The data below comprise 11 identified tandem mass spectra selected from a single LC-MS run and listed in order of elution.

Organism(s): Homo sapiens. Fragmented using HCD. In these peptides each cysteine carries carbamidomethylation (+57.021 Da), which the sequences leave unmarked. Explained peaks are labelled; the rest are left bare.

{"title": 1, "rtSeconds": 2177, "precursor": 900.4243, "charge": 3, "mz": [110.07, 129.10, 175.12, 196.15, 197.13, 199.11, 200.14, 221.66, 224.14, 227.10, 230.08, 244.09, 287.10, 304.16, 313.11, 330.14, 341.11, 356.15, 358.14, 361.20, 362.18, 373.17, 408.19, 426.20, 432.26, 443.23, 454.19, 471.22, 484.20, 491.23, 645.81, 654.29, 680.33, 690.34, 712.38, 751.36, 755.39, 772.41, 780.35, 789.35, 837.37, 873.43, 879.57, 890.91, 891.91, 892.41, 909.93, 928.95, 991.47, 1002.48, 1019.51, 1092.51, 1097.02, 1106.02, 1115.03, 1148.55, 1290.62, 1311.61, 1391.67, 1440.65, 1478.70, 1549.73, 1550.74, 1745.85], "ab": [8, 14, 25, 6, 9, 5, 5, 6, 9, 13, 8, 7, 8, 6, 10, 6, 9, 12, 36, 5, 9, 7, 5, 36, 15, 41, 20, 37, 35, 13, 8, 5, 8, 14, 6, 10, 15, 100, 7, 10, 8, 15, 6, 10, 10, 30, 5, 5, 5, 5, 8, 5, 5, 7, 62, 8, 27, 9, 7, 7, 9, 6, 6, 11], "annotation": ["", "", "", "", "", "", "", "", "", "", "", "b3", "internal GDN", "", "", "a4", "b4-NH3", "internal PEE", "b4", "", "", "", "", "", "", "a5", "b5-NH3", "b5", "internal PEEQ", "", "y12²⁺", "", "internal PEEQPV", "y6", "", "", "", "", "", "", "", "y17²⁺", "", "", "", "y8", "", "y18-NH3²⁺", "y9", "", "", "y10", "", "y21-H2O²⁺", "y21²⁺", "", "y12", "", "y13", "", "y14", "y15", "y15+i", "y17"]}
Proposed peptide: AGDNIPEEQPVASTPTTVSDGENKKD - 90%

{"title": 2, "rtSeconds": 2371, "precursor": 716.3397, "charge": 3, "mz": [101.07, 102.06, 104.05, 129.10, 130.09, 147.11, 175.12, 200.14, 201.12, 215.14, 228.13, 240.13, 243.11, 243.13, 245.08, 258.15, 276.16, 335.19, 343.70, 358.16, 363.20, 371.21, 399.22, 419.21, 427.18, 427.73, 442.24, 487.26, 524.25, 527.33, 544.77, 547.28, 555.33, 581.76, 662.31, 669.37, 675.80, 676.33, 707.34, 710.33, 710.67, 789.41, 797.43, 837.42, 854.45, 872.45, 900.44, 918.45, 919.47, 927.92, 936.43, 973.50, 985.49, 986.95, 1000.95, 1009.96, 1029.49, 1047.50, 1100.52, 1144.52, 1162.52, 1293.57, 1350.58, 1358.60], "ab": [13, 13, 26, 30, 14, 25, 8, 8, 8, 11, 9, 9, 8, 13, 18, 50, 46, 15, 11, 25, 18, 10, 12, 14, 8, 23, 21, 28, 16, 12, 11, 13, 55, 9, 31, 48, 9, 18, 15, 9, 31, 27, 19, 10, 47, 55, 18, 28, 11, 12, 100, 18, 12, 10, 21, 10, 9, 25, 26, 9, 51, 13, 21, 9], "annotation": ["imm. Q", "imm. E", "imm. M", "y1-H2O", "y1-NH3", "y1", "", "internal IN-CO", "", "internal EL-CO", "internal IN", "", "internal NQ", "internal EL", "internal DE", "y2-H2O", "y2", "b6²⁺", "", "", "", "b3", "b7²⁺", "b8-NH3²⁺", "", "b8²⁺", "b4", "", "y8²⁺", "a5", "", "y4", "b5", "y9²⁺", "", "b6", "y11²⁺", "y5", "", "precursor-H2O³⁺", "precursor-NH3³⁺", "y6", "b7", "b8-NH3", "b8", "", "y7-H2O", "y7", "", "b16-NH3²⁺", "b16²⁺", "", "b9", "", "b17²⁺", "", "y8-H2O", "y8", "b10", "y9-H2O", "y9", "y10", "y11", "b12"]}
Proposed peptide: VRDAINQGMDEELERDEK - 99%

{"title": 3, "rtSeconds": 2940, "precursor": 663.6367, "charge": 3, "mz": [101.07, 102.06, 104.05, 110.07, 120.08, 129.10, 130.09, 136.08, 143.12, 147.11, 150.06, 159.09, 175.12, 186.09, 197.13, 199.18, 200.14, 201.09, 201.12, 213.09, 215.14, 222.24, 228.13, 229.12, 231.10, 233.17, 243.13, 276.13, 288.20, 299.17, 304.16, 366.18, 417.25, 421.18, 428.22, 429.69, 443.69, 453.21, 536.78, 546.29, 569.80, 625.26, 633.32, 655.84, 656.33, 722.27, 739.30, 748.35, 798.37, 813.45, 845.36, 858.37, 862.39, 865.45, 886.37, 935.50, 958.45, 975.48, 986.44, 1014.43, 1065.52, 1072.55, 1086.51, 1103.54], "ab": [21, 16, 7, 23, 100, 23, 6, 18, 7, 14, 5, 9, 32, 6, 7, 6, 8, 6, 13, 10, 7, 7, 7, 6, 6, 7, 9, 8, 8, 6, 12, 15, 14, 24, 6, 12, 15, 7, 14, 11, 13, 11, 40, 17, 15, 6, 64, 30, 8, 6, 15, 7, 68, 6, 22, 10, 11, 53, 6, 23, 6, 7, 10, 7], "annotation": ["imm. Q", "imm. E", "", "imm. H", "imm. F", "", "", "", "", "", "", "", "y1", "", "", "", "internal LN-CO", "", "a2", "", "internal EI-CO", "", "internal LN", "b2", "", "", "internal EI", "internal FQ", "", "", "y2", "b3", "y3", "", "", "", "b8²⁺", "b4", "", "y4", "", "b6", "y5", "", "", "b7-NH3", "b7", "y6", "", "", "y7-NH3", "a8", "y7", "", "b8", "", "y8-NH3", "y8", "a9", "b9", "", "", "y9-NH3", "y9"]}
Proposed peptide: N[Deamidated]LHSGDNFQLNDSEIER - 99%

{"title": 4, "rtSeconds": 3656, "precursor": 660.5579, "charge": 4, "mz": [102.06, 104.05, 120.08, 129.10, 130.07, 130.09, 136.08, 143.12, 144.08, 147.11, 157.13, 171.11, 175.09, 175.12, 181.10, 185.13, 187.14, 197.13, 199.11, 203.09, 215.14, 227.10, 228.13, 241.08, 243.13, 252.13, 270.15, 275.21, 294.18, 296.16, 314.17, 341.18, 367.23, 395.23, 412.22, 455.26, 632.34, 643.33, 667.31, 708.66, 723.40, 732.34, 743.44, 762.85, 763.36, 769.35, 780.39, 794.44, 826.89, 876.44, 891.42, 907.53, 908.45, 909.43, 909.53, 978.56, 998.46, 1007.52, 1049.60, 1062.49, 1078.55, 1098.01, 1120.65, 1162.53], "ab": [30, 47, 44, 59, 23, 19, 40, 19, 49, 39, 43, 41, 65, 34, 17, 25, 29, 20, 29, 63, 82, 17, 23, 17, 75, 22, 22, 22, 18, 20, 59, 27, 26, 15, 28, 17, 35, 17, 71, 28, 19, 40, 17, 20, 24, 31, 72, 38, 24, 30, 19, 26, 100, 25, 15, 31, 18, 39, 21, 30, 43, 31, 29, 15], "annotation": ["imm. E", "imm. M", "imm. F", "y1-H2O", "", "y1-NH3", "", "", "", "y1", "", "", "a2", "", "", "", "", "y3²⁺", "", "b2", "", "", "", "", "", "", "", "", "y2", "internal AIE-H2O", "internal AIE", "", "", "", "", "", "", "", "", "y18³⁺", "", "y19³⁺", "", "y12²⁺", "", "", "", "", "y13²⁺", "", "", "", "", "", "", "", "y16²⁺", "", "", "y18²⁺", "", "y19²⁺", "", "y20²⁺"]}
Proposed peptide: MAIEAGAEDVKETEDEEERNVFK - 99%

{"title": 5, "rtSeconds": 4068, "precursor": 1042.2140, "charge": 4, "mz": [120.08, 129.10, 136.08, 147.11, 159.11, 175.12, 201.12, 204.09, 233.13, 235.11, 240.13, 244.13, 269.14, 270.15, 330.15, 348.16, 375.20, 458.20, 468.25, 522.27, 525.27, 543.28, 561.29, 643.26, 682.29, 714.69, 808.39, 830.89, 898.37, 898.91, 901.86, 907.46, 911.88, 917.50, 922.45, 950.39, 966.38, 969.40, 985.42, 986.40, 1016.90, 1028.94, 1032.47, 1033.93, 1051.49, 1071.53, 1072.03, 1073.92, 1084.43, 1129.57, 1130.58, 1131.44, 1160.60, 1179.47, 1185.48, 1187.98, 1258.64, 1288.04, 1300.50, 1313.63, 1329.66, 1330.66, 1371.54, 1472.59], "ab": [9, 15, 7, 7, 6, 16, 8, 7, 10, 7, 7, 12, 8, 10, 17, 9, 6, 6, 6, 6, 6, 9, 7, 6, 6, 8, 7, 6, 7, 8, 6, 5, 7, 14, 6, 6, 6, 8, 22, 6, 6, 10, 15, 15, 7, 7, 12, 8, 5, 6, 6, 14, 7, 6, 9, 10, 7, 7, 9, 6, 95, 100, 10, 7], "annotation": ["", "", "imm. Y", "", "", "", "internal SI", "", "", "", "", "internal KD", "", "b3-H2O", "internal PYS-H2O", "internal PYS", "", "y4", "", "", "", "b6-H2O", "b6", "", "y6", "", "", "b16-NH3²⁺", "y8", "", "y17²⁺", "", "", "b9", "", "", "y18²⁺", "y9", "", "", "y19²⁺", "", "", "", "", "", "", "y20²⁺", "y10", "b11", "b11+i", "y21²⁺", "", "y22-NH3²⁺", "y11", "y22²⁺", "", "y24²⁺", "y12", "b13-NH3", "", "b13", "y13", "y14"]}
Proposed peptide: SSISSVLKDPDSNPYSLLDNTESDQTADTDASESHHSTN selected as M+1 - 90%

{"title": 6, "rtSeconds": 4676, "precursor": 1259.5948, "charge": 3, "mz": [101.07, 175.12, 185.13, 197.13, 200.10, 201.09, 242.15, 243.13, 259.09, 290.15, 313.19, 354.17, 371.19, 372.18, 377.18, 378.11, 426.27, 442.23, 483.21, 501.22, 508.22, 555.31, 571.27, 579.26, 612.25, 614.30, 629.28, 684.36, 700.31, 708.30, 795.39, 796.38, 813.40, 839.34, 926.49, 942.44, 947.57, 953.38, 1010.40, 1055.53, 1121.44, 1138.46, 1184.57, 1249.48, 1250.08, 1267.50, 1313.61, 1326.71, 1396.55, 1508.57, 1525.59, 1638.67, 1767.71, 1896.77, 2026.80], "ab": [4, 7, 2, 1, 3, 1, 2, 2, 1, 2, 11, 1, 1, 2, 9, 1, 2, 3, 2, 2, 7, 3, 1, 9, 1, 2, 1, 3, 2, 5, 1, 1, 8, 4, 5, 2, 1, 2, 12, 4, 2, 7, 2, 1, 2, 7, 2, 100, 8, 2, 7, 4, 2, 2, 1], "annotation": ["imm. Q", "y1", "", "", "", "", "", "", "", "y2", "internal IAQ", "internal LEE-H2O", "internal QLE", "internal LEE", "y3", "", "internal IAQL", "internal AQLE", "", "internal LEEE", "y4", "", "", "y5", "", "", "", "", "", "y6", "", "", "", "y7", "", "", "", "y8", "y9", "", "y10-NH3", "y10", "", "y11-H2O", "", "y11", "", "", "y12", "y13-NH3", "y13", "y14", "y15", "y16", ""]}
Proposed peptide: [Carbamyl]-QDEKRRLEARIAQLEEELEEEQGNMEAMSDR selected as M+1 - 90%

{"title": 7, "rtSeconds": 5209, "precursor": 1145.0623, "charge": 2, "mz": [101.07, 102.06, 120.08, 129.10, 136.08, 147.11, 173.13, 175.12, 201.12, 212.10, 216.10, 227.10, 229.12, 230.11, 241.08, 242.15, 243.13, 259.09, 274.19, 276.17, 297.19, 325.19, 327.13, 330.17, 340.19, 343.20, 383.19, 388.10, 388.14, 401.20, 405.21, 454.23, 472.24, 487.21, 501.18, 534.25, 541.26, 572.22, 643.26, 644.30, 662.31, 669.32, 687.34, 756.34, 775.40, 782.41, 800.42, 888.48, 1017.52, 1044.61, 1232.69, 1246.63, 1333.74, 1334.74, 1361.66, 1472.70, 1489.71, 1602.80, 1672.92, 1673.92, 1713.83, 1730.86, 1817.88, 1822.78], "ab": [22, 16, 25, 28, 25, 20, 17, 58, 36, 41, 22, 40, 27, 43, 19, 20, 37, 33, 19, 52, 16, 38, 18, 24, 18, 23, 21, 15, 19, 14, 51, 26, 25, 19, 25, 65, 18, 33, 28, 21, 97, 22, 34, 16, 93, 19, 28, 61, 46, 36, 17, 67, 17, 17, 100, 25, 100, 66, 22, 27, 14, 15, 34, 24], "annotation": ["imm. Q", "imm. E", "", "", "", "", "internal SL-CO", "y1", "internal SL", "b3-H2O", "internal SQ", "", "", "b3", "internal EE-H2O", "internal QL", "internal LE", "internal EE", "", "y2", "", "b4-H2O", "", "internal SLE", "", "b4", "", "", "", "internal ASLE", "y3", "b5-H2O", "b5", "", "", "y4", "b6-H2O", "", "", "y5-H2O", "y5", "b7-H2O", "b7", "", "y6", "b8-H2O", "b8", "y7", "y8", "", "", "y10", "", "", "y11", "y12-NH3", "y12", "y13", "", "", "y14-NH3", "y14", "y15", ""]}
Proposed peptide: AASLESQLQDTQELLQEETR - 99%

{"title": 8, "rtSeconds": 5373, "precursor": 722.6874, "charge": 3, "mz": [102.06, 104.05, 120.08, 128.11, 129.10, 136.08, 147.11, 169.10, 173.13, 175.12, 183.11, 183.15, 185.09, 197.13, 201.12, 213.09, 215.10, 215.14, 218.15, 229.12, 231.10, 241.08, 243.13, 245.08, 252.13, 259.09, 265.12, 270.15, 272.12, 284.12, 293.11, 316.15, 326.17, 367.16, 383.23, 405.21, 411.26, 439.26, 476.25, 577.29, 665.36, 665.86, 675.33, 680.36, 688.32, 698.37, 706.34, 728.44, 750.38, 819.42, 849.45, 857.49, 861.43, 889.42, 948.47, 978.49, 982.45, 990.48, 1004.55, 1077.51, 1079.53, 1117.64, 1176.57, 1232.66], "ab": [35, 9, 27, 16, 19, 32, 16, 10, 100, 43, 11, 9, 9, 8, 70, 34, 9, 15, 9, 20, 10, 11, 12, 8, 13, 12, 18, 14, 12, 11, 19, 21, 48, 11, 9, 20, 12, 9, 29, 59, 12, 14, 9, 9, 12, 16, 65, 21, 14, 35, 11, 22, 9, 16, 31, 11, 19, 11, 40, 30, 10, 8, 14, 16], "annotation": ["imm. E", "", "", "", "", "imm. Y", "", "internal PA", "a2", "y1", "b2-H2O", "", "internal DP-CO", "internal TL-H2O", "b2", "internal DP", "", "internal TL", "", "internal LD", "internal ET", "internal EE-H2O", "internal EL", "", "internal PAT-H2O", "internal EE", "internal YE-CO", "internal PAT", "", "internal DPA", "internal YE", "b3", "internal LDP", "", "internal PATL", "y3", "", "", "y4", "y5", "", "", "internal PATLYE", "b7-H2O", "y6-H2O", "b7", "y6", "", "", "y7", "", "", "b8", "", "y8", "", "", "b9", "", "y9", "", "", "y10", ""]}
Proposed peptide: SLDPATLYEVEELETATER - 99%

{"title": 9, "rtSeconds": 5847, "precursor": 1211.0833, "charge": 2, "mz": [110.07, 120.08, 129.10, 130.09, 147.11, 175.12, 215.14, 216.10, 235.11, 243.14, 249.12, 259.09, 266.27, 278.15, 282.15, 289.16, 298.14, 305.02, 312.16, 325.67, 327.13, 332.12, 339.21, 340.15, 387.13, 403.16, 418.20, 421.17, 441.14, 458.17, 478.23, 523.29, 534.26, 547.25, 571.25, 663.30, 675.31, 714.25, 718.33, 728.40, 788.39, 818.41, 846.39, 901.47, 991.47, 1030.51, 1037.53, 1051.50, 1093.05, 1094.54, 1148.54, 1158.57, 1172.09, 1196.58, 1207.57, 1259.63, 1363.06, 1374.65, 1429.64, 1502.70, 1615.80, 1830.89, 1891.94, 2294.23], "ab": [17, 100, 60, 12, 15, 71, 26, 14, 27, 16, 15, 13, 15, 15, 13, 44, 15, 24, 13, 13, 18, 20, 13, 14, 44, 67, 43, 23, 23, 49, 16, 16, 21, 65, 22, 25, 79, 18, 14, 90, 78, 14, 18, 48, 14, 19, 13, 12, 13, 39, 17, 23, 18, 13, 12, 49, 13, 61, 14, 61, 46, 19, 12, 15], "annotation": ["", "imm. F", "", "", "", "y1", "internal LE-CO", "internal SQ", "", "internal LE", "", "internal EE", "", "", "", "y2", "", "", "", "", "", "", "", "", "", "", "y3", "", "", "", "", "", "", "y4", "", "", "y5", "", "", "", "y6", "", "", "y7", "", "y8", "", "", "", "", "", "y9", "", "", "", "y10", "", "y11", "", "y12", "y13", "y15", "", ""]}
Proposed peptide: [Carbamyl]-FSALESQLQDTQELLQEENR - 99%

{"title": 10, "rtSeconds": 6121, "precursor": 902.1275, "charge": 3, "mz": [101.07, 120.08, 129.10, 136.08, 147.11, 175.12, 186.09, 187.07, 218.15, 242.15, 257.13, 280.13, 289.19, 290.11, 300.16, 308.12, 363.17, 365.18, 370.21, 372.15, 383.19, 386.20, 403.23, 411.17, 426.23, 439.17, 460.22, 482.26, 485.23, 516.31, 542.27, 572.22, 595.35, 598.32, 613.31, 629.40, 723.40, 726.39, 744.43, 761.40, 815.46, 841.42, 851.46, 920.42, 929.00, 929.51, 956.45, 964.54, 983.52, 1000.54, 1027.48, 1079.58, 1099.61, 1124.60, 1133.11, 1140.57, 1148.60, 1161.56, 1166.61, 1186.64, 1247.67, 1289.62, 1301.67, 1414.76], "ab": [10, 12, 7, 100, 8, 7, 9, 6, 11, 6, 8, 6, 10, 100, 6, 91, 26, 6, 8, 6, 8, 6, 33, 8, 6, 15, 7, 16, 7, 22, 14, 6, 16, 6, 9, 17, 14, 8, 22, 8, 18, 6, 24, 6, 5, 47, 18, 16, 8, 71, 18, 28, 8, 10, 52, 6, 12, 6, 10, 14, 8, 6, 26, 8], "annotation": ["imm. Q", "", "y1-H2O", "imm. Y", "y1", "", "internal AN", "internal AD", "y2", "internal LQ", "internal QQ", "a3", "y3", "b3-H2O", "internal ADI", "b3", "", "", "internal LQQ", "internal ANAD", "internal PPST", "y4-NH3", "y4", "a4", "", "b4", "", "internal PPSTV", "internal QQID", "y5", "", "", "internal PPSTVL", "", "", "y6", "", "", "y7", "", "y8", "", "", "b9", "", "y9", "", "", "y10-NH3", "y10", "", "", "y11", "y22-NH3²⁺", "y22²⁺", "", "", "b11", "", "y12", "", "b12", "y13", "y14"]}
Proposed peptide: GSYMPPSTVLQQIDSVANADIINAAK selected as M+1 - 90%

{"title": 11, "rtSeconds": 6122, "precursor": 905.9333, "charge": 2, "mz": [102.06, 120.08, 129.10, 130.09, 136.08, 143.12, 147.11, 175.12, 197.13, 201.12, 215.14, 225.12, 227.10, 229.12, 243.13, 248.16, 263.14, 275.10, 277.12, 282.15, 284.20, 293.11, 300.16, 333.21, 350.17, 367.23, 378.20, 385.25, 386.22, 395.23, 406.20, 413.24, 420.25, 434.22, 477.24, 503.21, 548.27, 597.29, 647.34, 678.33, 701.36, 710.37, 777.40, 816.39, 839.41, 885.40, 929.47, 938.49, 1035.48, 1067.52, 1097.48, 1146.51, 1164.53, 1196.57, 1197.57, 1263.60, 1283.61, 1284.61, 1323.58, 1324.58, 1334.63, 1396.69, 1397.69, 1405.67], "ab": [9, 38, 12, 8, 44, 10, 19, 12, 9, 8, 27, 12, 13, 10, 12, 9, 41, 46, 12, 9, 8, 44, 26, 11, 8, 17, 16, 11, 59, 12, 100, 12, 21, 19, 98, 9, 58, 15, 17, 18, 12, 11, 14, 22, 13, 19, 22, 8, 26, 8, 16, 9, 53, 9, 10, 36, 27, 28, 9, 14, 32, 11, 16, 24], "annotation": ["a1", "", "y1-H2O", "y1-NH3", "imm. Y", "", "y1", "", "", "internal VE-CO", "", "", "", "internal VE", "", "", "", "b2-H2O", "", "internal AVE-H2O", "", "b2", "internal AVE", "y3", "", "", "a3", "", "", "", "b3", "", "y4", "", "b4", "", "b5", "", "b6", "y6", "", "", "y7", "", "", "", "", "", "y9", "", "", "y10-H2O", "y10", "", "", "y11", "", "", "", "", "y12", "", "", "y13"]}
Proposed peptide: [Acetyl]-SYLAAVEEEVEESSVK - 99%